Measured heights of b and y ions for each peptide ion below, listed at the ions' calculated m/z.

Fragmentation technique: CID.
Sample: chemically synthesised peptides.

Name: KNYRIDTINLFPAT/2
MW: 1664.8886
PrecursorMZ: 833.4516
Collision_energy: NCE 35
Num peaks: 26
288.155 21 y3
435.224 11 y4
502.780 1 b8 2+
548.308 3 y5
559.801 2 b9 2+
562.310 3 b4
616.343 10 b10 2+
630.851 3 y11 2+
662.351 5 y6
675.394 8 b5
689.878 69 b11 2+
712.383 2 y12 2+
738.404 17 b12 2+
769.404 8 y13 2+
773.922 86 b13 2+
775.435 5 y7
790.421 17 b6
876.483 4 y8
891.468 2 b7
991.509 1 y9
1004.552 15 b8
1118.595 11 b9
1231.679 28 b10
1378.748 100 b11
1423.758 1 y12
1537.801 2 y13

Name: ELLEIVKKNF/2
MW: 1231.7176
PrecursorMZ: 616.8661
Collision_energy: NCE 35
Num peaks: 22
243.134 64 b2
280.129 21 y2
356.218 31 b3
374.739 10 y6 2+
408.224 35 y3
413.258 5 b7 2+
439.261 20 y7 2+
477.305 7 b8 2+
485.261 27 b4
495.803 100 y8 2+
534.327 79 b9 2+
536.319 53 y4
552.345 28 y9 2+
598.345 33 b5
635.388 67 y5
697.413 16 b6
748.472 70 y6
825.508 9 b7
877.514 56 y7
953.603 33 b8
990.598 27 y8
1067.646 4 b9

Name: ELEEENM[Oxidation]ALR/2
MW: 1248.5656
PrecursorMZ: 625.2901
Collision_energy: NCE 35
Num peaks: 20
175.119 4 y1
243.134 9 b2
288.203 34 y2
310.663 2 y5 2+
359.240 55 y3
372.177 10 b3
375.184 2 y6 2+
439.705 19 y7 2+
501.219 7 b4
504.227 47 y8 2+
506.276 33 y4
560.769 9 y9 2+
620.318 15 y5
744.305 4 b6
749.361 100 y6
878.404 92 y7
891.340 8 b7
962.377 7 b8
1007.446 49 y8
1075.461 24 b9

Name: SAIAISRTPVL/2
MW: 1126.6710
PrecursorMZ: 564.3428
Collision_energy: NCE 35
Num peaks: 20
231.170 2 y2
272.160 21 b3
328.223 59 y3
343.198 39 b4
393.248 2 y7 2+
400.735 3 b8 2+
429.271 40 y4
449.261 18 b9 2+
456.282 39 b5
485.308 43 y9 2+
498.795 92 b10 2+
543.314 20 b6
585.372 29 y5
672.404 95 y6
699.415 42 b7
785.488 44 y7
800.462 100 b8
856.525 36 y8
969.609 2 y9
996.584 17 b10

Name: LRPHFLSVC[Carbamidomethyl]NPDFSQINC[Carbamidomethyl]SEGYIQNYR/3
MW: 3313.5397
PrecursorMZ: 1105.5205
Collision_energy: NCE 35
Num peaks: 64
338.182 4 y2
382.732 1 b6 2+
426.248 2 b7 2+
452.225 14 y3
475.782 2 b8 2+
504.304 5 b4
555.797 2 b9 2+
565.267 1 y9 2+
580.284 34 y4
612.819 9 b10 2+
645.283 1 y10 2+
651.373 8 b5
661.345 2 b11 2+
693.368 38 y5
702.304 2 y11 2+
718.859 23 b12 2+
758.846 2 y12 2+
764.457 18 b6
792.393 27 b13 2+
822.875 3 y13 2+
835.909 14 b14 2+
851.489 8 b7
856.431 17 y6
866.391 3 y14 2+
899.938 32 b15 2+
913.453 57 y7
939.926 12 y15 2+
950.557 27 b8
956.480 100 b16 2+
997.439 4 y16 2+
1013.502 41 b17 2+
1042.495 26 y8
1045.965 47 y17 2+
1093.517 27 b18 2+
1110.588 3 b9
1129.527 39 y9
1137.033 7 b19 2+
1183.002 6 y19 2+
1201.554 55 b20 2+
1224.631 54 b10
1230.065 20 b21 2+
1232.536 4 y20 2+
1276.052 3 y21 2+
1289.558 37 y10
1311.597 60 b22 2+
1332.594 4 y22 2+
1368.139 57 b23 2+
1403.601 91 y11
1406.129 19 y23 2+
1432.168 35 b24 2+
1436.710 17 b12
1474.658 2 y24 2+
1489.190 15 b25 2+
1516.685 29 y12
1523.185 40 y25 2+
1570.721 19 b26 2+
1583.779 10 b13
1644.744 9 y13
1670.811 4 b14
1731.776 13 y14
1798.869 4 b15
1878.844 9 y15
1911.953 4 b16
1993.871 1 y16

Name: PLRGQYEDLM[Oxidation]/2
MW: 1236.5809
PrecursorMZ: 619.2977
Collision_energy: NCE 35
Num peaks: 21
211.144 2 b2
279.137 36 y2
358.198 4 b6 2+
367.245 13 b3
394.164 8 y3
422.719 7 b7 2+
424.267 5 b4
480.233 99 b8 2+
514.229 3 y8 2+
523.207 21 y4
536.775 63 b9 2+
552.325 27 b5
570.771 11 y9 2+
686.270 16 y5
715.389 27 b6
844.431 50 b7
871.350 8 y7
959.458 100 b8
1027.451 9 y8
1072.542 99 b9
1140.535 2 y9

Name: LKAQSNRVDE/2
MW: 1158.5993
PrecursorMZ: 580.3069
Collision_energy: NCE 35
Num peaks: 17
242.186 15 b2
362.156 1 y3
399.733 2 b7 2+
424.199 4 y7 2+
441.282 7 b4
449.267 15 b8 2+
459.717 1 y8 2+
506.780 99 b9 2+
518.257 4 y4
523.765 34 y9 2+
528.314 5 b5
632.300 7 y5
719.332 28 y6
798.458 3 b7
847.390 20 y7
897.526 3 b8
918.428 100 y8

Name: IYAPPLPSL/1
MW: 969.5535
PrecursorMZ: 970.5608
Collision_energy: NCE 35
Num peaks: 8
316.187 4 y3
526.324 3 y5
542.297 2 b5
623.376 100 y6
655.381 57 b6
694.413 32 y7
752.434 2 b7
839.466 4 b8